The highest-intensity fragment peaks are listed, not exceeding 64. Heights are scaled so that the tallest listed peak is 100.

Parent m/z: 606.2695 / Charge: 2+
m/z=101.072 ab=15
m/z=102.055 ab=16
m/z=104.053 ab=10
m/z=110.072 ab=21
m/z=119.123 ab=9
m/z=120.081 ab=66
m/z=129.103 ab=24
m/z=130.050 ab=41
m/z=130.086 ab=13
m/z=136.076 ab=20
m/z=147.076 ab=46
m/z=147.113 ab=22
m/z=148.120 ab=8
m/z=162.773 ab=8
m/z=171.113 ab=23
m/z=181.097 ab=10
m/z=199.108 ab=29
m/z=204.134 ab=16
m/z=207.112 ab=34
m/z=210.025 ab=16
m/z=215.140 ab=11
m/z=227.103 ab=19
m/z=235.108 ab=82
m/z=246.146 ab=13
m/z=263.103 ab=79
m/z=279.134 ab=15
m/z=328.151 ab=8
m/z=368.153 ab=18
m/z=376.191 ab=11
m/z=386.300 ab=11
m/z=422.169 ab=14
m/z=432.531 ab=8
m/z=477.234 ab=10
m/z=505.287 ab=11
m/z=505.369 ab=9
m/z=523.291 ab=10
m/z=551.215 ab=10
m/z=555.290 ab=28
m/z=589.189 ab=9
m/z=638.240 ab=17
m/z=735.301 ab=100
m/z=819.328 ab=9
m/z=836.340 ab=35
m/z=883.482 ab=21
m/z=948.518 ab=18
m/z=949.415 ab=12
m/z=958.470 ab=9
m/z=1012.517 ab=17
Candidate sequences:
* DFLTPSEC[Carbamidomethyl]DK | 90%
Modifications: carbamidomethylation on C8 | Chemical formula: C51H78N12O20S | Calculated monoisotopic mass: 1210.5176 Da | Error: +5.6 ppm | Matched intensity: 59% | Bond coverage: 7 of 9 | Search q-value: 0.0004 | Precursor neutral mass: 1210.524 Da
Fragment matches:
m/z=101.072 ab=15 label=unknown
m/z=102.055 ab=16 label=Imm-E
m/z=104.053 ab=10 label=unknown
m/z=110.072 ab=21 label=unknown
m/z=119.123 ab=9 label=unknown
m/z=120.081 ab=66 label=Imm-F
m/z=129.103 ab=24 label=y1-H2O
m/z=130.050 ab=41 label=unknown
m/z=130.086 ab=13 label=y1-NH3
m/z=136.076 ab=20 label=unknown
m/z=147.076 ab=46 label=unknown
m/z=147.113 ab=22 label=y1
m/z=148.120 ab=8 label=unknown
m/z=162.773 ab=8 label=unknown
m/z=171.113 ab=23 label=int. TP-CO
m/z=181.097 ab=10 label=int. TP-H2O
m/z=199.108 ab=29 label=int. TP
m/z=204.134 ab=16 label=unknown
m/z=207.112 ab=34 label=unknown
m/z=210.025 ab=16 label=unknown
m/z=215.140 ab=11 label=int. LT
m/z=227.103 ab=19 label=unknown
m/z=235.108 ab=82 label=a2
m/z=246.146 ab=13 label=unknown
m/z=263.103 ab=79 label=b2
m/z=279.134 ab=15 label=unknown
m/z=328.151 ab=8 label=unknown
m/z=368.153 ab=18 label=y6++
m/z=376.191 ab=11 label=b3
m/z=386.300 ab=11 label=unknown
m/z=422.169 ab=14 label=y3
m/z=432.531 ab=8 label=unknown
m/z=477.234 ab=10 label=b4
m/z=505.287 ab=11 label=unknown
m/z=505.369 ab=9 label=unknown
m/z=523.291 ab=10 label=unknown
m/z=551.215 ab=10 label=y4
m/z=555.290 ab=28 label=unknown
m/z=589.189 ab=9 label=int. PSEC[Carbamidomethyl]D
m/z=638.240 ab=17 label=y5
m/z=735.301 ab=100 label=y6
m/z=819.328 ab=9 label=y7-NH3
m/z=836.340 ab=35 label=y7
m/z=883.482 ab=21 label=unknown
m/z=948.518 ab=18 label=unknown
m/z=949.415 ab=12 label=y8
m/z=958.470 ab=9 label=unknown
m/z=1012.517 ab=17 label=unknown

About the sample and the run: Proteins were cut into peptides with trypsin. The peptide ions were fragmented by HCD; the mass spectrometer was Q Exactive.